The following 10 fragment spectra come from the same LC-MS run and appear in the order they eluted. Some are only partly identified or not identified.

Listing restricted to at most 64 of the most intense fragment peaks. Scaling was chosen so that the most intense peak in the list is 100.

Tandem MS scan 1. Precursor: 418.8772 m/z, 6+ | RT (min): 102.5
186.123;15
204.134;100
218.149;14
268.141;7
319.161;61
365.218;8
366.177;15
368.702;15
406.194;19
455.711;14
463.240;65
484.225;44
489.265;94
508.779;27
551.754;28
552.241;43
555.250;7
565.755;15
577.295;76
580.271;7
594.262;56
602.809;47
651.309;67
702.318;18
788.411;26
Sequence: QRGTEFHAGYGVGMGKDHTLFAK as its M+1 isotope
Match confidence: 0.60
Other candidates: something unlisted (prob. 0.40)
Ions assigned: 218.149 y2 | 268.141 b2-NH3 | 365.218 y3 | 455.711 b8-NH3++ | 484.225 b9-NH3++ | 508.779 y9++ | 555.250 b5-NH3 | 565.755 b10-NH3++ | 594.262 b11-NH3++ | 602.809 y11++ | 702.318 b6-NH3

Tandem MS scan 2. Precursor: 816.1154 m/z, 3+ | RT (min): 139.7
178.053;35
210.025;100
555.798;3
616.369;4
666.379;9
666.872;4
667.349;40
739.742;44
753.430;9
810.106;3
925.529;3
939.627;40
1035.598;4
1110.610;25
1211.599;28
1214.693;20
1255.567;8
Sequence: LDPNRVAGIVTAQGGATAHSAIVAR as its M+1 isotope
Match confidence: 0.60
Other candidates: something unlisted (prob. 0.40)
Ions assigned: 555.798 y12++ | 616.369 y6 | 739.742 y23+++ | 753.430 y7 | 810.106 parent-NH3+++ | 925.529 y9 | 1035.598 b10 | 1110.610 y12

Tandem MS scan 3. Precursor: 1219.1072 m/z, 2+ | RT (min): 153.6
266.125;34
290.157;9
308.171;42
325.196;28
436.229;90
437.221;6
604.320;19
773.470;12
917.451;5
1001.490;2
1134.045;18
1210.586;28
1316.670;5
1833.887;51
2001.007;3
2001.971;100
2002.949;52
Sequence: GIHQPAPSFADQAGGN[Deamidated]DLLETGIK
Match confidence: 0.55
Other candidates: GIHQPAPSFADQ[Deamidated]AGGNDLLETGIK (prob. 0.30); something unlisted (prob. 0.15)
Ions assigned, assuming the first: 266.125 int HQ | 290.157 b3-H2O | 308.171 b3 | 436.229 b4 | 604.320 b6 | 773.470 y7 | 917.451 y18++ | 1001.490 y20++ | 1134.045 y22++ | 1210.586 parent-NH3++ | 1316.670 y13 | 1833.887 y18 | 2001.971 y20

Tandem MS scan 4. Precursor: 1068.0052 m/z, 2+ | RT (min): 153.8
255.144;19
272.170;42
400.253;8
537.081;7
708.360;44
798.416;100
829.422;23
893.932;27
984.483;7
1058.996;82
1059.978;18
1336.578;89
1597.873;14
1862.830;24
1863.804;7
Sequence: SMEEIEQFRADVANGANPR as its M+1 isotope
Match confidence: 0.90
Matched intensity: 89%
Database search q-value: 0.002
Ions assigned: 255.144 y2-NH3 | 272.170 y2 | 708.360 y13++ | 798.416 y8 | 829.422 y15++ | 893.932 y16++ | 984.483 y10 | 1058.996 parent-NH3++ | 1336.578 b11 | 1862.830 b17

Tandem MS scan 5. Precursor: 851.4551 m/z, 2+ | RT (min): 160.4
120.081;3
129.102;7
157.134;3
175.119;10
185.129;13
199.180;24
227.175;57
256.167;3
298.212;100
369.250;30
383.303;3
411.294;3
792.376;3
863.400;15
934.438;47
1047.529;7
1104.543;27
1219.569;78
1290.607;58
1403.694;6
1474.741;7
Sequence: LLALAN[Deamidated]GIAAC[Carbamidomethyl]NTLER as its M+1 isotope
Match confidence: 0.90
Matched intensity: 98%
Ions assigned: 157.134 int LA-CO | 175.119 y1 | 185.129 int LA | 199.180 a2 | 227.175 b2 | 256.167 int ALA | 298.212 b3 | 369.250 int LALA | 383.303 a4 | 411.294 b4 | 792.376 y6 | 863.400 y7 | 934.438 y8 | 1047.529 y9 | 1104.543 y10 | 1219.569 y11 | 1290.607 y12 | 1403.694 y13 | 1474.741 y14

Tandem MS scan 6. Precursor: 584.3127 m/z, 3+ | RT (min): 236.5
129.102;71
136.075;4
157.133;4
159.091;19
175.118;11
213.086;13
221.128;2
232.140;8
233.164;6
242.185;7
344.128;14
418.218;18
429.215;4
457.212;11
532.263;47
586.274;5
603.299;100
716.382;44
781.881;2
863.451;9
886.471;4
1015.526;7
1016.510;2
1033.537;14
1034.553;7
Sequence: IKPDMLSTFLANWGR as its M+2 isotope
Match confidence: 0.90
Matched intensity: 77%
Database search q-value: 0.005
Ions assigned: 159.091 W immonium | 175.118 y1 | 213.086 int PD | 232.140 y2 | 242.185 b2 | 344.128 int PDM | 418.218 y3 | 457.212 int PDML | 532.263 y4 | 586.274 y5-NH3 | 603.299 y5 | 716.382 y6 | 863.451 y7 | 886.471 b8 | 1015.526 b9-H2O | 1016.510 b9-NH3 | 1033.537 b9

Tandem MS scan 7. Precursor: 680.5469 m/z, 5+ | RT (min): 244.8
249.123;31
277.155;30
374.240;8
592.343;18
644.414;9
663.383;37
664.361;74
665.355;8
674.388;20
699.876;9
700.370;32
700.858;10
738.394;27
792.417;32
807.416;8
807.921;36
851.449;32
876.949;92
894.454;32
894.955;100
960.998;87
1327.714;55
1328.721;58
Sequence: EAVEATGADASVIYVPAPFC[Carbamidomethyl]KDSILEAAFGGIK as its M+2 isotope
Match confidence: 0.60
Other candidates: something unlisted (prob. 0.40)
Ions assigned: 374.240 y4 | 592.343 y6 | 663.383 y7 | 792.417 y8 | 876.949 y16++ | 960.998 y18++

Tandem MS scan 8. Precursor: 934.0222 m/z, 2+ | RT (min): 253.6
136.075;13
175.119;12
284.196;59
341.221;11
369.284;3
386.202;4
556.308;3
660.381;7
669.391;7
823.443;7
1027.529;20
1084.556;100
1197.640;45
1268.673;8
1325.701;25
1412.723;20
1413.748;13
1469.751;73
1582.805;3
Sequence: IGIIGSGAIGGFYGLMLAR as its M+1 isotope
Match confidence: 0.99
Matched intensity: 91%
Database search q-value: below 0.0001
Ions assigned: 136.075 Y immonium | 175.119 y1 | 284.196 b3 | 660.381 y6 | 669.391 b8 | 823.443 y7 | 1027.529 y9 | 1084.556 y10 | 1197.640 y11 | 1268.673 y12 | 1325.701 y13 | 1412.723 y14 | 1469.751 y15

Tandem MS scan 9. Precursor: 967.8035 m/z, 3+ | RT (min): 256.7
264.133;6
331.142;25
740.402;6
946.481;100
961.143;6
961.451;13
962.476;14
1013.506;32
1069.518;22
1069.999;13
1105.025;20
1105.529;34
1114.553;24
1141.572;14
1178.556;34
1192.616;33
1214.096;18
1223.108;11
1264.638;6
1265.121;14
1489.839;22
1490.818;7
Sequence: AMVATAFAMDPEADGFEALRLEFLER as its M+1 isotope
Match confidence: 0.55
Other candidates: something unlisted (prob. 0.45)
Ions assigned: 740.402 y12++ | 946.481 y16++ | 961.451 parent-H2O+++ | 1069.518 y18++ | 1105.025 y19++ | 1105.529 y19++ iso1 | 1178.556 y20++ | 1214.096 y21++

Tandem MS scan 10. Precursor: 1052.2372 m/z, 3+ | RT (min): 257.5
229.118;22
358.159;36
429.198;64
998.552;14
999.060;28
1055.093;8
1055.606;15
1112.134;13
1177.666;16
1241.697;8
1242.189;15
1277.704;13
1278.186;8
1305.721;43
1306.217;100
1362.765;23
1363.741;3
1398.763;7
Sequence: DIEAIGAEMILGN[Deamidated]TFHLWLRPGTEVIKK as its M+2 isotope
Match confidence: 0.90
Matched intensity: 79%
Ions assigned: 229.118 b2 | 358.159 b3 | 429.198 b4 | 999.060 y17++ | 1055.606 y18++ | 1112.134 y19++ | 1177.666 y20++ | 1242.189 y21++ | 1277.704 y22++ | 1306.217 y23++ | 1362.765 y24++

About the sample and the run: Source organism: Pseudomonas putida KT2440. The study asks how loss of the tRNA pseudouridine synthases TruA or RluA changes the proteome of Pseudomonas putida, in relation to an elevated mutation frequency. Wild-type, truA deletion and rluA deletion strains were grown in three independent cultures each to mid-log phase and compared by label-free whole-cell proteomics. Experimental condition: strain: PaW85 (KT2440 isogenic); material: whole cells; genotype: truA deletion; medium: M9 glucose + casamino acids; time: mid-log phase. The proteins underwent trypsin digestion. Note that the instrument was LTQ Orbitrap XL.